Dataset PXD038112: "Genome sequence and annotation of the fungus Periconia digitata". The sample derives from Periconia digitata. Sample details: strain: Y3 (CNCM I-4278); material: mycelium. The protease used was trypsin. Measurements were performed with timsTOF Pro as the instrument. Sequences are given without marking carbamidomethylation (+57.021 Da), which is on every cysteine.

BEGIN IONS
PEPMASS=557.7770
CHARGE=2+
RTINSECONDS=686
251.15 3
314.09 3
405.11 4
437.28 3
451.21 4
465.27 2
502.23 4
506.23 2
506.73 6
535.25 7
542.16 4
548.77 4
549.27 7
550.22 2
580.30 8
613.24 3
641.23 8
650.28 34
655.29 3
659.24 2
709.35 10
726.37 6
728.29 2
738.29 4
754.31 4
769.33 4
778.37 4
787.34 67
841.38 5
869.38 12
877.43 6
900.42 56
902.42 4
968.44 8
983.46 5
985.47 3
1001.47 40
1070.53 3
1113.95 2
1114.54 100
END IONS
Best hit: LTLHDECVK
How sure: secure
Modifications: only the fixed ones; Molecular formula: C47H79N13O16S; Calculated mass: 1113.5488 Da; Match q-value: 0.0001; Protein: PCI domain-containing protein (PDIGIT_LOCUS7693, A0A9W4UER1); Organism: Periconia digitata; Precursor neutral mass: 1113.539 Da; Order not shown by the fragments: none
Fragment annotation: 535.25 [y4], 650.28 [y5], 787.34 [y6], 900.42 [y7], 1001.47 [y8], 465.27 [b4], 580.30 [b5], 709.35 [b6], 869.38 [b7], 968.44 [b8], 769.33 [y6-H2O], 983.46 [y8-H2O], 437.28 [a4], 841.38 [a7], 548.77 [prec-H2O(2+)], 549.27 [prec-NH3(2+)], 1114.54 [prec], 251.15 [internal-LH], 405.11 [internal-DEC], 542.16 [internal-HDEC]